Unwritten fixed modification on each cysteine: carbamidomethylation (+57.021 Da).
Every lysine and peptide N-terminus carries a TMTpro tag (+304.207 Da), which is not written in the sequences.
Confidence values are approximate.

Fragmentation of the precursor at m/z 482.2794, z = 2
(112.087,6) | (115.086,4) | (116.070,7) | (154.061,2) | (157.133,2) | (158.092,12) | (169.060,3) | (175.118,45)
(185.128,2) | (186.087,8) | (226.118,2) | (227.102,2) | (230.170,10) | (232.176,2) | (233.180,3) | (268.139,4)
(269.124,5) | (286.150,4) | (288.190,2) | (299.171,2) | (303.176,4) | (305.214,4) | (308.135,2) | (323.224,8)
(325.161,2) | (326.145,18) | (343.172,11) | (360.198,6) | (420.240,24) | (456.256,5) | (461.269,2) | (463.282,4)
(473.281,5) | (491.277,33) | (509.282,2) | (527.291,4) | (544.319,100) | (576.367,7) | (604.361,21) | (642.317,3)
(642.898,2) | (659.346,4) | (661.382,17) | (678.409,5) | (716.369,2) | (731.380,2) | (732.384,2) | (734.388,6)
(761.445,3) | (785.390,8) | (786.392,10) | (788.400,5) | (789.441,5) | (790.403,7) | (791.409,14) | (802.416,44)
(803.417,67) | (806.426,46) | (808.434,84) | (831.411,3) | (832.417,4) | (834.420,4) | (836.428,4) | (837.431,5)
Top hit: DAIGGAR
Chance of being right: 95%
Elemental formula: C34[13C]7H71N11[15N]2O13 | Explained intensity: 45% | Bond coverage: 5 of 6 | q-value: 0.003 | Protein's organism: Homo sapiens | Observed mass: 962.544 Da | Termini: one end was not made by the enzyme | Order not shown by the fragments: G5-A6
Annotated peaks: {"112.087": "immonium R-NH3", "157.133": "int. AI-CO", "158.092": "y1-NH3", "175.118": "y1", "185.128": "int. AI", "186.087": "int. GGA", "286.150": "y3-NH3", "299.171": "int. AIGG", "303.176": "y3", "305.214": "whole tag", "343.172": "y4-NH3", "360.198": "y4", "420.240": "b1", "456.256": "y5-NH3", "463.282": "a2", "473.281": "y5", "491.277": "b2", "527.291": "y6-NH3", "544.319": "y6", "576.367": "a3", "604.361": "b3", "661.382": "b4", "761.445": "a6", "789.441": "b6"}

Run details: The material is from Homo sapiens. The peptides come from proteins digested with trypsin. The spectra come from Orbitrap Exploris 480, and fragmentation was by HCD.